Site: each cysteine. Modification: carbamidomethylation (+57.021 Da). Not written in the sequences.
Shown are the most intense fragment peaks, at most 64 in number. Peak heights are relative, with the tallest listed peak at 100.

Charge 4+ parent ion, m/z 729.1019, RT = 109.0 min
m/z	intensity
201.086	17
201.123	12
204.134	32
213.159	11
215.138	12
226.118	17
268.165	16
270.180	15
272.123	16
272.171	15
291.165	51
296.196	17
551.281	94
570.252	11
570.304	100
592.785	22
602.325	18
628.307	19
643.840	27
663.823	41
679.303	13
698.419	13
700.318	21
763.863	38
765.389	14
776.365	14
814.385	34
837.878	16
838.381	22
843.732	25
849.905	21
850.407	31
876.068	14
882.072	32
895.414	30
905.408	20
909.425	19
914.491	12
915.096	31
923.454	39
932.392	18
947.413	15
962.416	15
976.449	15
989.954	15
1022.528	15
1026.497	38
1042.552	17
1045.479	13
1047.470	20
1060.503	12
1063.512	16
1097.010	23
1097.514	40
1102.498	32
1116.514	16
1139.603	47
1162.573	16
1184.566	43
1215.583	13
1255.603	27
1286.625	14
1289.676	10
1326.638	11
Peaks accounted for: 551.28 y5; 291.17 y3; 1184.57 y11; 663.82 y13²⁺; 763.86 y15²⁺; 1026.50 y9; 814.39 y16²⁺; 882.07 y25³⁺; 1102.50 b10; 204.13 y2; 915.10 y26³⁺; 850.41 y17²⁺ iso1; 1255.60 y12; 843.73 y24³⁺; 592.79 y11²⁺; 849.91 y17²⁺; 628.31 y12²⁺; 201.09 internal-AE; 272.12 internal-AEA; 270.18 b3; 1286.63 b12; 1215.58 b11; 215.14 internal-TL; 213.16 internal-IV; 1326.64 y13
Possible peptides:
#1 GIVDTEDRDTLATAEAASAGFRDPYSGK (0.99)
Molecular formula: C123H193N35O47 | Precursor mass error: -0.1 ppm | Intensity explained: 47% | Backbone bonds with an ion: 14 of 27 | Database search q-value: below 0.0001 | Source protein: Desmoplakin (DSP, A0A671Y523) | Neutral mass: 2912.378 Da | Stretches of unproven order: G1-I2, T5-T10, A14-E15, S18-A19, G20-D23, P24-Y25, G27-K28
Apparently also in the isolation window: VAFPGATDAELLPR, 2+, precursor 728.89. Ions: 272.17 y2; 698.42 y6; 914.49 y8; 1042.55 y10; 1139.60 y11

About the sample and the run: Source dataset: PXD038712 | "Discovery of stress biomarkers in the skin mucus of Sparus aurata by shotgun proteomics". The biological source of the sample is Sparus aurata. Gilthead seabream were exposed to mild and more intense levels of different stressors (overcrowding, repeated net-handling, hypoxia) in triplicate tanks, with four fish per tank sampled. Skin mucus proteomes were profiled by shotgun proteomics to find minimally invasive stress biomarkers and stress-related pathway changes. Sample conditions: material: skin mucus; treatment: hypoxia. Digestion was done with trypsin. The mass spectrometer used for acquisition was Q Exactive.